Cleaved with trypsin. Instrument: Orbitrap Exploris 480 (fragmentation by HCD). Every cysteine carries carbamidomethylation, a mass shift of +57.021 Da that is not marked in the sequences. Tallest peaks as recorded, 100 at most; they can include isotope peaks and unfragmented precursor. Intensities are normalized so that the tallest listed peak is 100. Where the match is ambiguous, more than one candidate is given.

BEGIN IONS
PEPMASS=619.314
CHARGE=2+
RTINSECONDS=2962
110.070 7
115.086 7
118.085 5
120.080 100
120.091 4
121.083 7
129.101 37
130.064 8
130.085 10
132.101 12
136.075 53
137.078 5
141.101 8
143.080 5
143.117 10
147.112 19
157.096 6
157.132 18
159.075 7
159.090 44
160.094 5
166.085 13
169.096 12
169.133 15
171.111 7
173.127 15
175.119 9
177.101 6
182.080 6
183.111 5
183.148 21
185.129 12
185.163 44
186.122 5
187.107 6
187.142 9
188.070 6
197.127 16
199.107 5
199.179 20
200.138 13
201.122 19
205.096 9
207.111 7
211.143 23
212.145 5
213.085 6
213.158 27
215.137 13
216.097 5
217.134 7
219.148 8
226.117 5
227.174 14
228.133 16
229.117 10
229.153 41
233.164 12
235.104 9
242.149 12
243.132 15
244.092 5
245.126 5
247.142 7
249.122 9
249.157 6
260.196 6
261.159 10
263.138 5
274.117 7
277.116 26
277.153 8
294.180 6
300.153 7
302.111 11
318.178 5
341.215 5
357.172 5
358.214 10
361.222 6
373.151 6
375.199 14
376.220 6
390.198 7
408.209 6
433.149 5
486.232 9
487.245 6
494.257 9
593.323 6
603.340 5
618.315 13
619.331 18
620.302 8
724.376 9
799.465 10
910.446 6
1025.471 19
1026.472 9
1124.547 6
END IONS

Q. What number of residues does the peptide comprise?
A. The peptide is 10 residues long.

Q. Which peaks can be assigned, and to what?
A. 147.112 [y1], 294.180 [y2], 494.257 [y4], 593.323 [y5], 724.376 [y6], 910.446 [y7], 1025.471 [y8], 1124.547 [y9], 213.158 [b2], 129.101 [y1-18], 130.085 [y1-17], 277.153 [y2-17], 185.163 [a2], 300.153 [int VAE], 433.149 [int DWM], 120.080 [imm(F)], 159.090 [imm(W)], 121.083 [imm(F) isotope], 160.094 [imm(W) isotope], 1026.472 [y8 isotope]

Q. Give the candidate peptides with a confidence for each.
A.
1. IVDWMVAEFK, 0.99

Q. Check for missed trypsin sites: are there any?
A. No missed cleavages.

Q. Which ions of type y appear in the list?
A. y1, y2, y4, y5, y6, y7, y8 and y9.